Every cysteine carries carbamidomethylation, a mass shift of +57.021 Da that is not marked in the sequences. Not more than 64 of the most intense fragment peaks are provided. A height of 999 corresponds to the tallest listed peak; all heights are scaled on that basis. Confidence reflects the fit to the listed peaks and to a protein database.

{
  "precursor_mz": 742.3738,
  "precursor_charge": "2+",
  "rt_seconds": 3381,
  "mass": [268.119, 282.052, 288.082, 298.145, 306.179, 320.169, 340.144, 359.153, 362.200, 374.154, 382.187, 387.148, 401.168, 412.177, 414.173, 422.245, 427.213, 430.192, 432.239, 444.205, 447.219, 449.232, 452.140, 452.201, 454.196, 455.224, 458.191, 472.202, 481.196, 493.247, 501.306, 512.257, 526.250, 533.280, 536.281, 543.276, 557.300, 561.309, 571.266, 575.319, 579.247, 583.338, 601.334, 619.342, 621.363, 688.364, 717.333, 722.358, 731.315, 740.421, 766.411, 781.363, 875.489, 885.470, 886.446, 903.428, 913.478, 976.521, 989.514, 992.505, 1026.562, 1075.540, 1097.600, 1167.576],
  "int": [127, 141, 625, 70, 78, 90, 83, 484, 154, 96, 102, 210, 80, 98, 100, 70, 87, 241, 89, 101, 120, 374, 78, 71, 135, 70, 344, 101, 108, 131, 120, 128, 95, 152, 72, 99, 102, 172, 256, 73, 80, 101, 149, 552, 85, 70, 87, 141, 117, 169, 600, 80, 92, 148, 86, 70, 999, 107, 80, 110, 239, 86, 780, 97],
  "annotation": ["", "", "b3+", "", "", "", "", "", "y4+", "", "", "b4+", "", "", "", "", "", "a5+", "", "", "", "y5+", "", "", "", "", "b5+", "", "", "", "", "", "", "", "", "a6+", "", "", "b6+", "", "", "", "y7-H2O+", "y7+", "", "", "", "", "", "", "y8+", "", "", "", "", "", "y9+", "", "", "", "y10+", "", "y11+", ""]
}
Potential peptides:
  DGDVALFFGLSGTGK (99%)
Modifications: none
Theoretical neutral mass: 1482.7355 Da
Precursor mass error: -1.6 ppm
Intensity explained: 51%
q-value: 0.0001
Neutral mass: 1482.733 Da
Residues the ladder does not order: D1-D3, G9-L10, G12-K15

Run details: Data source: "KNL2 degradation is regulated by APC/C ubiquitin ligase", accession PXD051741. Sample species: Arabidopsis thaliana. Recorded for this sample: extract: IgG bead affinity purification, in-gel tryptic digest. Proteolytic enzyme: trypsin. The data come from maXis.